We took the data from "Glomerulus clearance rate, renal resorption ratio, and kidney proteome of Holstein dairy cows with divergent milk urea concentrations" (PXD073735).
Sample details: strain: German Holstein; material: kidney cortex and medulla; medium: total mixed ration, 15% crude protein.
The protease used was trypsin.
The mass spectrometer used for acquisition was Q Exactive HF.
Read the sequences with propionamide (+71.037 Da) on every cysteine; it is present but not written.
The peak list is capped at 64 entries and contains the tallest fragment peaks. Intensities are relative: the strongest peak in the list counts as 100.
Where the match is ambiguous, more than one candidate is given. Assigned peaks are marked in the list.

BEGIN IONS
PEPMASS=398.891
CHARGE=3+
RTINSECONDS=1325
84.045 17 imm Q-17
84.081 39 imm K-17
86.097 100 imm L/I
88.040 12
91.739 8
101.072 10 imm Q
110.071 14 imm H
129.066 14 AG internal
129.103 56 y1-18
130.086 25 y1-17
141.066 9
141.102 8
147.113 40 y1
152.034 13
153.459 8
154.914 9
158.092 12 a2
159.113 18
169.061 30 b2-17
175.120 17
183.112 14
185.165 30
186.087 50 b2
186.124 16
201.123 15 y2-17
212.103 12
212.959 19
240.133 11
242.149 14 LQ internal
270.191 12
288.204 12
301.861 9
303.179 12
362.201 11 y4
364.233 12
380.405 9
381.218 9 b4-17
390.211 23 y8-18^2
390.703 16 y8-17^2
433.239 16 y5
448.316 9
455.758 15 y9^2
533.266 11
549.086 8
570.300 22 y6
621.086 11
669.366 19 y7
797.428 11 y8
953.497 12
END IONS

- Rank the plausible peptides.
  {"GQVLQVHAGSAK": 0.99}

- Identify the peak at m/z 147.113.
  The m/z 147.113 peak is y1, meaning the last residue (K), charge 1+.

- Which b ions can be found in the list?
  b2.

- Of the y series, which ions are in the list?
  y1, y4, y5, y6, y7, y8 and y9.